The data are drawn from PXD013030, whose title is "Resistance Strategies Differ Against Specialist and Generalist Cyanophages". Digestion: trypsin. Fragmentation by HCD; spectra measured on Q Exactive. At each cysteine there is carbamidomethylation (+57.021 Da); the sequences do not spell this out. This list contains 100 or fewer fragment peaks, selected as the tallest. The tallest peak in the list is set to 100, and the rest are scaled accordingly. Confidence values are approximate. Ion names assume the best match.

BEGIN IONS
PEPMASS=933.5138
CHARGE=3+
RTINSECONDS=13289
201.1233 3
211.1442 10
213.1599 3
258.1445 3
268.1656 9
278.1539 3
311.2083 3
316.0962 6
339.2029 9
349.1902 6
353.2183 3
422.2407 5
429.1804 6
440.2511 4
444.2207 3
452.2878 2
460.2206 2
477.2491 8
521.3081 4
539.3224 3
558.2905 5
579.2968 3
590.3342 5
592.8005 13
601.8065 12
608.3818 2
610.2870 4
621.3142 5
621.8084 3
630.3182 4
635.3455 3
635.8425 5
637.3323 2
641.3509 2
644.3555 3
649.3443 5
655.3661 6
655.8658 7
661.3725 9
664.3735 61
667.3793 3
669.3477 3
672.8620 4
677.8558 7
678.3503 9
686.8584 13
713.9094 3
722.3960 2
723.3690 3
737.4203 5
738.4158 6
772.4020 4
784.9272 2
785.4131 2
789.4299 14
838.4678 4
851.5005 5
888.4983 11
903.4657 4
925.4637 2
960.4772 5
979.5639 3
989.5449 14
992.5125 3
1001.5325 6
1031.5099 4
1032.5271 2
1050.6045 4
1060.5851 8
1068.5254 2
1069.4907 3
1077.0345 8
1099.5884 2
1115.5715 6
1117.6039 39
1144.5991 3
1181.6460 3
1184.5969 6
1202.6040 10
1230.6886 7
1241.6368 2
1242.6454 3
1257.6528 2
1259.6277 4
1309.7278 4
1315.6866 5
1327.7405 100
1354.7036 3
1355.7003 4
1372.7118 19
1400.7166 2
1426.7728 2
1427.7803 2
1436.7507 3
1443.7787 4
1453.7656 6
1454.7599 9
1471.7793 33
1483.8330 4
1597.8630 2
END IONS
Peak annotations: 201.12 = internal SL, 211.14 = internal PI, 213.16 = b(2), 258.14 = internal KE, 268.17 = internal PIG, 278.15 = y(2), 339.20 = internal PIGA, 349.19 = y(3), 440.25 = internal PIGAT, 460.22 = y(4)-NH3, 477.25 = y(4), 539.32 = internal PIGATV, 558.29 = b(10)++, 590.33 = y(5), 592.80 = b(11)-H2O++, 601.81 = b(11)++, 608.38 = b(6), 649.34 = b(12)-H2O++, 655.37 = y(13)-H2O++, 655.87 = y(13)-NH3++, 661.37 = y(6), 664.37 = y(13)++, 677.86 = b(13)-H2O++, 678.35 = b(13)-NH3++, 686.86 = b(13)++, 713.91 = y(14)++, 737.42 = b(7), 772.40 = y(7)-NH3, 784.93 = b(15)++, 789.43 = y(7), 838.47 = b(8), 888.50 = y(8), 989.54 = y(9), 1001.53 = b(9), 1060.59 = y(10), 1099.59 = y(11)-H2O, 1115.57 = b(10), 1117.60 = y(11), 1184.60 = b(11)-H2O, 1202.60 = b(11), 1230.69 = y(12), 1309.73 = y(13)-H2O, 1315.69 = b(12), 1327.74 = y(13), 1354.70 = b(13)-H2O, 1355.70 = b(13)-H2O isotope, 1372.71 = b(13), 1443.78 = a(14), 1453.77 = b(14)-H2O, 1454.76 = b(14)-NH3, 1471.78 = b(14), 1483.83 = y(15)
Putative peptide: VLN(-nh3)GLKETYNSLGVPIGATVQAIQAMK
Est. probability: 70%